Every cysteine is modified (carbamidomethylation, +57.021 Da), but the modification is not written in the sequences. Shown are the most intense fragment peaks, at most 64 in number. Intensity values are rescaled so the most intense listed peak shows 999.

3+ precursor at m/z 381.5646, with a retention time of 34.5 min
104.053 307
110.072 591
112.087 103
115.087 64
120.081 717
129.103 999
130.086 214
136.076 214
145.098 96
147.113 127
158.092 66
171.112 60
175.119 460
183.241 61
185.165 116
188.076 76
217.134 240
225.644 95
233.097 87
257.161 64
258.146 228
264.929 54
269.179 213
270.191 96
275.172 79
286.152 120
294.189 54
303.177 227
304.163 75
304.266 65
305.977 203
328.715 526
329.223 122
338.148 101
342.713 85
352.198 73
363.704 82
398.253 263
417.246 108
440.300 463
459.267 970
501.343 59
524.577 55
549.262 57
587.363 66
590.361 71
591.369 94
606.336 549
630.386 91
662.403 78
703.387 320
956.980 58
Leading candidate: [Acetyl]-RLKPFGVQR 0.85
Modified residues: acetylation on the N-terminus
Molecular formula: C52H87N17O12
Theoretical neutral mass: 1141.6720 Da
Error: -0.0 ppm
Explained intensity: 43%
Protein match: Glyoxylate reductase/hydroxypyruvate reductase (GRHPR, Q9UBQ7)
Residues: 171-179
Residues the ladder does not order: R1-K3, G6-V7
Marked peaks: {"y4": 459.267, "immonium F": 120.081, "y5": 606.336, "b3": 440.300, "y1": 175.119, "y6": 703.387, "y2": 303.177, "b4++": 269.179, "y2-NH3": 286.152, "immonium R-NH3": 112.087, "b5++": 342.713, "internal FGV": 304.163, "y6++": 352.198, "y1-NH3": 158.092, "b2-H2O": 294.189}

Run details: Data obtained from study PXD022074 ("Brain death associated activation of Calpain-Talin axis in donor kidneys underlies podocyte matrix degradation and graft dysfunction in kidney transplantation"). The sample was prepared from Homo sapiens. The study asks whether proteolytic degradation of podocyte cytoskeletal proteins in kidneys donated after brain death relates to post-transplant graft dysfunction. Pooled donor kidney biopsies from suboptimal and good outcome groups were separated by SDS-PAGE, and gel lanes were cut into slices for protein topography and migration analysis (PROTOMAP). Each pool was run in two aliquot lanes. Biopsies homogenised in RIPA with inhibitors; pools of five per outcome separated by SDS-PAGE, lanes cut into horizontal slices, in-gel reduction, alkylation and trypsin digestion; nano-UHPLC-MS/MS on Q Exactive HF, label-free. Recorded for this sample: run type: fraction series; material: kidney cortex biopsy, pooled; fraction: gel slice 16. Digested with trypsin. Instrument of acquisition: Q Exactive HF.